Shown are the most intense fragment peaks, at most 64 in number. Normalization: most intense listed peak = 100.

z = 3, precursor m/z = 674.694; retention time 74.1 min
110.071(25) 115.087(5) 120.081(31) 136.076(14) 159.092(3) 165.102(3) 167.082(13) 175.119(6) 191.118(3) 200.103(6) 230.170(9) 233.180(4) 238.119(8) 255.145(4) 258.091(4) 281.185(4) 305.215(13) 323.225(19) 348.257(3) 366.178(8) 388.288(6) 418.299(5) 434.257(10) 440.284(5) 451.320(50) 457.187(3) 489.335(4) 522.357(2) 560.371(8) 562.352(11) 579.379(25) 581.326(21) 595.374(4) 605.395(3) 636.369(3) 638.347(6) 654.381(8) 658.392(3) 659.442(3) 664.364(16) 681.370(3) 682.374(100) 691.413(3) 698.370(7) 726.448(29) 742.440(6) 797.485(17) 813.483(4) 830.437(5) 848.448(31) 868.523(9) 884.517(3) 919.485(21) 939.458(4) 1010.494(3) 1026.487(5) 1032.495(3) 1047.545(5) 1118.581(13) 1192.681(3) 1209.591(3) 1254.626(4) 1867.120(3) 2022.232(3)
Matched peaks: none
First choice: no reliable match

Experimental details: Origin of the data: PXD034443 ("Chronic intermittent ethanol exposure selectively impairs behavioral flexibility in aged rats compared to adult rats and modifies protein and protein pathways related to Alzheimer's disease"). Organism of origin: Rattus norvegicus. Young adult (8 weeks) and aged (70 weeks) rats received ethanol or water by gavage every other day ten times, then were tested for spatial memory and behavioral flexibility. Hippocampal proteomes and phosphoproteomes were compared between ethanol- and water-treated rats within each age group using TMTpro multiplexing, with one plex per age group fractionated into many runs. Sample details: material: hippocampus; time: young adult (8 weeks old at start); tmt mix: ethanol gavage and water gavage rats; fraction: 6. The digestion used trypsin. Instrument: Q Exactive HF.